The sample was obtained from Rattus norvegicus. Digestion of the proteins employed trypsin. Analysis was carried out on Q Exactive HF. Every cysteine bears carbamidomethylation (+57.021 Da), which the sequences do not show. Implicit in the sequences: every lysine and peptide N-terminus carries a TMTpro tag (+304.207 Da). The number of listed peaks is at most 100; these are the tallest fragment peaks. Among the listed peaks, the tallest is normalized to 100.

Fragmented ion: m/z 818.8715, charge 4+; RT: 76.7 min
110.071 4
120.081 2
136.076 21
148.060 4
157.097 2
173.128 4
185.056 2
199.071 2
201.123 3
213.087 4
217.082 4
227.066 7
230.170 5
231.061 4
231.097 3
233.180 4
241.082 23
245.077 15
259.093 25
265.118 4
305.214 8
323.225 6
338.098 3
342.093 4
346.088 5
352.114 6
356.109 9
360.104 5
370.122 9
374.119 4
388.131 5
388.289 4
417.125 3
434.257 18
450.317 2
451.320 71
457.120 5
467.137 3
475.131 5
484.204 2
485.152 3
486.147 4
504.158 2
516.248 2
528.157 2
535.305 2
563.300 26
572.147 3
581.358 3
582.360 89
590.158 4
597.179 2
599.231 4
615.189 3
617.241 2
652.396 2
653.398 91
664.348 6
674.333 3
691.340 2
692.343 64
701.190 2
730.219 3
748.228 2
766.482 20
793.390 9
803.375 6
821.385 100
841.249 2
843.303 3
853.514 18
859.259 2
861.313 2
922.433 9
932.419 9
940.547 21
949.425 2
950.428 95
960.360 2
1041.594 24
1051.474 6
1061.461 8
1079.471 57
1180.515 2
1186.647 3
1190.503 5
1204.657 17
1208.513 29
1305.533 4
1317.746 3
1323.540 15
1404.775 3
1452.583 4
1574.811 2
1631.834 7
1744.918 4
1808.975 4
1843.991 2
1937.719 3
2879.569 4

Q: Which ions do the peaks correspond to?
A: 451.320 -> y1, 582.360 -> y2, 653.398 -> y3, 766.482 -> y4, 853.514 -> y5, 940.547 -> y6, 1041.594 -> y7, 1204.657 -> y8, 1317.746 -> y9, 1404.775 -> y10, 434.257 -> b1, 563.300 -> b2, 692.343 -> b3, 821.385 -> b4, 950.428 -> b5, 1079.471 -> b6, 1208.513 -> b7, 1323.540 -> b8, 1452.583 -> b9, 1186.647 -> y8-H2O, 674.333 -> b3-H2O, 803.375 -> b4-H2O, 932.419 -> b5-H2O, 1061.461 -> b6-H2O, 1190.503 -> b7-H2O, 1305.533 -> b8-H2O, 1937.719 -> b14-H2O, 535.305 -> a2, 664.348 -> a3, 793.390 -> a4, 922.433 -> a5, 1051.474 -> a6, 1180.515 -> a7, 173.128 -> int(SL-CO), 201.123 -> int(SL), 217.082 -> int(ED-CO), 227.066 -> int(ED-H2O), 231.061 -> int(DD), 231.097 -> int(EE-CO), 241.082 -> int(EE-H2O), 245.077 -> int(ED), 259.093 -> int(EE), 265.118 -> int(YT), 342.093 -> int(DED-H2O), 346.088 -> int(DDD), 356.109 -> int(EED-H2O), 360.104 -> int(DED), 374.119 -> int(EED), 417.125 -> int(DDDA), 475.131 -> int(DEDD), 136.076 -> Imm-Y, 305.214 -> whole tag

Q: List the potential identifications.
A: EEEEEEEDEDDDASLYTSSLAMK
Estimated confidence: 0.99